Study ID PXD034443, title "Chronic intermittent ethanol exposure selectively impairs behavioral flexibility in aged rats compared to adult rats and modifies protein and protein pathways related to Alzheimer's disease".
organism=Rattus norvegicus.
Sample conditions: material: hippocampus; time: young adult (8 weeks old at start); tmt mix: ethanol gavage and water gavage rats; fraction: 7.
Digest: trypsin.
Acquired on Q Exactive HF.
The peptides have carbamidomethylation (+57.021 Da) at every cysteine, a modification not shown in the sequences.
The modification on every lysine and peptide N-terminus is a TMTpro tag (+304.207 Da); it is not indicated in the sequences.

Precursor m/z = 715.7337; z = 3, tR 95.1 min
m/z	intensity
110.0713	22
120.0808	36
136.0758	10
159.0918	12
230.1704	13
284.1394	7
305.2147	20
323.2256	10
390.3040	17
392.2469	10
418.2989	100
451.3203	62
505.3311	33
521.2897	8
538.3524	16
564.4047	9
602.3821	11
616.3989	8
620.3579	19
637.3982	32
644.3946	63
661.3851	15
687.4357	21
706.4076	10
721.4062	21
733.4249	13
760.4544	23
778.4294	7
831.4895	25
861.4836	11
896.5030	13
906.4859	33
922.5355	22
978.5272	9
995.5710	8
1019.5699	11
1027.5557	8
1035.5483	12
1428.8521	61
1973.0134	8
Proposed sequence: SEVTGQLVDFQWK, probability 99%
Elemental formula: C86[13C]14H155N19[15N]4O28 | Monoisotopic mass: 2144.1763 Da | Mass error: +1.4 ppm | Backbone bonds with an ion: 10 of 12 | From protein: COMM domain-containing protein 6 (Commd6, D4A8E7) | Protein positions: 36-48
Fragment annotation: y1+ (451.3203), y2+ (637.3982), y5+ (1027.5557), b1+ (392.2469), b2+ (521.2897), b3+ (620.3579), b4+ (721.4062), b5+ (778.4294), b6+ (906.4859), b7+ (1019.5699), imm. F (120.0808), imm. W (159.0918), intact tag (305.2147)